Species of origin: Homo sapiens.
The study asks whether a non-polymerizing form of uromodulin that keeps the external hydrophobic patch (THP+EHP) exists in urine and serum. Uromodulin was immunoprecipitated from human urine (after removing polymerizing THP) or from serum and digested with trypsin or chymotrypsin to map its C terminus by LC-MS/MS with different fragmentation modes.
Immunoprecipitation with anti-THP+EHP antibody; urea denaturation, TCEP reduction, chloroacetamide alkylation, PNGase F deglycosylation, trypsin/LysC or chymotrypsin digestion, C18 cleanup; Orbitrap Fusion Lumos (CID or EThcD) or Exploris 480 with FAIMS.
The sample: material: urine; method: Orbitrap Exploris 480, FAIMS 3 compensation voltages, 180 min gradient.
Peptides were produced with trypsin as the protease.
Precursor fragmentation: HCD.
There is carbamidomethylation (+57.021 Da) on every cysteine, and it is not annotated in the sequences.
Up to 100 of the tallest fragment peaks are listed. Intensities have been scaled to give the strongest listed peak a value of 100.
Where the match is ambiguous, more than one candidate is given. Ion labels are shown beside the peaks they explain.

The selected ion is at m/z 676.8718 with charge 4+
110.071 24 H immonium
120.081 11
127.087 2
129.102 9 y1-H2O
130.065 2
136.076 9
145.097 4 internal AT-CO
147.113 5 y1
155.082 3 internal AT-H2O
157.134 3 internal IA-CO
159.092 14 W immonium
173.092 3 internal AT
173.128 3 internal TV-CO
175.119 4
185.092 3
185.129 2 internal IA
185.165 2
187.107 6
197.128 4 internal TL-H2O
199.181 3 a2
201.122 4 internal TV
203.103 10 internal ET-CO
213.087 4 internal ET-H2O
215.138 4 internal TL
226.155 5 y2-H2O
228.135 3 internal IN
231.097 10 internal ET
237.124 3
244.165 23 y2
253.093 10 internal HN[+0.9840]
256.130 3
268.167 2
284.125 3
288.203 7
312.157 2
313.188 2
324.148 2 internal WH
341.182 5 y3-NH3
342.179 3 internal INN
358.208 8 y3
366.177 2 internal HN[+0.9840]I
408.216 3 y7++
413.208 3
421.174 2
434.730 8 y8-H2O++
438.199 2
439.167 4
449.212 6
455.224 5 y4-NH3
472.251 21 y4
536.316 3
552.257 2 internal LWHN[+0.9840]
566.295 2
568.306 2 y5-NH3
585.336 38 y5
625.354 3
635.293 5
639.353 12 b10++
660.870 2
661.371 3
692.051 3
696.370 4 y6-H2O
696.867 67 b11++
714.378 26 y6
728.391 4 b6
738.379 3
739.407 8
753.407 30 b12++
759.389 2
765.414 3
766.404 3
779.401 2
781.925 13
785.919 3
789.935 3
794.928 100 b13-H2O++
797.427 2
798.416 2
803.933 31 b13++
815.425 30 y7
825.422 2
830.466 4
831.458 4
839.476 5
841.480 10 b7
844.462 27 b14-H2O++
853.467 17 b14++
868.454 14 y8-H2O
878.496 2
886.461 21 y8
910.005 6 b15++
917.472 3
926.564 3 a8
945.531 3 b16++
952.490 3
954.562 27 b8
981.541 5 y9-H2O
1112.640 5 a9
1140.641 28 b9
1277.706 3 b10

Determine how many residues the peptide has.
Peptide length = 23 residues.

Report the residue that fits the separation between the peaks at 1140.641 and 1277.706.
A residue mass of 137.059, that of histidine (H), matches the observed gap of 137.065.

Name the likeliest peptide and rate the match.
{"LLDRETLLWHN[+0.9840]ITVIATEINNPK": "99%"}

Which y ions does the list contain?
y1, y2, y3, y4, y5, y6, y7 and y8.

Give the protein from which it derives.
Cadherin-6 (CDH6, P55285), residues 445 to 467.

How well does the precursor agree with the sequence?
The m/z calculates to 676.8722, so the error is -0.5 ppm.

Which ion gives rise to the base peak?
m/z 794.928 is due to b13-H2O++, that is, the first 13 residues (LLDRETLLWHNIT), charge 2+ after loss of water.